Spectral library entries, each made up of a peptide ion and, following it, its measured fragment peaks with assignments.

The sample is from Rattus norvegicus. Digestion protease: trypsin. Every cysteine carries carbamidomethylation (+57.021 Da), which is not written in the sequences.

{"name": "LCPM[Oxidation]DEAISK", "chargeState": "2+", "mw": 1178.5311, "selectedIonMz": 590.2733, "Mz": [107.967,129.102,130.086,131.118,133.043,147.113,157.134,158.964,234.145,245.095,246.127,257.096,274.122,316.114,338.882,339.882,356.893,358.890,360.122,374.904,375.904,376.901,384.891,402.902,421.716,439.842,453.716,454.881,478.878,489.166,496.204,496.890,524.729,536.806,547.309,560.204,662.336,842.425,906.421], "abundance": [17,29,12,100,15,25,30,19,26,22,23,20,20,10,11,13,22,14,15,24,27,26,28,21,16,12,31,15,16,11,17,23,20,15,14,22,10,41,26], "annotation": ["","y1-18","y1-17","","Imm-C(cam)","y1","","","y2","","a2","","b2","internal DEA","","","","","internal PM[Oxidation]D","","","","","","y8-64^2+","","y8^2+","","","internal PM[Oxidation]DE","","","y9-18^2+","","y5","internal PM[Oxidation]DEA","y6","y8-64","y8"]}
Confidence in the match: secure